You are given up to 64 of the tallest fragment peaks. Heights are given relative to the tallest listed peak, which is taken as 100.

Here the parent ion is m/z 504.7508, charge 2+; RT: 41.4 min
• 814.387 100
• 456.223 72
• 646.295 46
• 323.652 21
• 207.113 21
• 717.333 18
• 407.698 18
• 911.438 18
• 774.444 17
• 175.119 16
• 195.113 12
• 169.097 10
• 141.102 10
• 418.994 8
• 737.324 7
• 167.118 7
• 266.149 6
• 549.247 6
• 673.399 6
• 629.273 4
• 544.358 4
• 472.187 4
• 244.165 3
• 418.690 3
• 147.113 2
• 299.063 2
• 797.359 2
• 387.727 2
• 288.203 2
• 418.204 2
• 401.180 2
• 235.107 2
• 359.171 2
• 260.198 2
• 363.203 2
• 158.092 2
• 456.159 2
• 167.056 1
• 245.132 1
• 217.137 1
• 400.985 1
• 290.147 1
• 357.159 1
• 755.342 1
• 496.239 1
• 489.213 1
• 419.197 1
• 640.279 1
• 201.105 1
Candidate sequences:
1. PPPAPMQDR 0.99
Mods: none | Elemental formula: C43H69N13O13S | Monoisotopic mass: 1007.4859 Da | Intensity explained: 81% | Observed mass: 1007.487 Da | Cleavage: one end was not made by the enzyme
Assignments:
| m/z | ion |
|---|---|
| 814.387 | y7 |
| 456.223 | y8 2+ |
| 646.295 | y5 |
| 323.652 | y5 2+ |
| 717.333 | y6 |
| 407.698 | y7 2+ |
| 911.438 | y8 |
| 175.119 | y1 |
| 195.113 | b2 |
| 169.097 | int. PA |
| 141.102 | int. PA-CO |
| 167.118 | a2 |
| 266.149 | int. PPA |
| 549.247 | y4 |
| 629.273 | y5-NH3 |
| 472.187 | int. PMQD |
| 797.359 | y7-NH3 |
| 418.204 | y3 |
| 401.180 | y3-NH3 |
| 359.171 | y6 2+ |
| 363.203 | b4 |
| 158.092 | y1-NH3 |
| 290.147 | y2 |
| 357.159 | int. PMQ |
| 496.239 | parent-NH3 2+ |
| 640.279 | int. PAPMQD |

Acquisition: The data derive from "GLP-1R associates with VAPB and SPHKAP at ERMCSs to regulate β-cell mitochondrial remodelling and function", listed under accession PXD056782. Sample source (organism): Rattus norvegicus. Digest: trypsin. Instrument used: Q Exactive. Fragmentation used: HCD.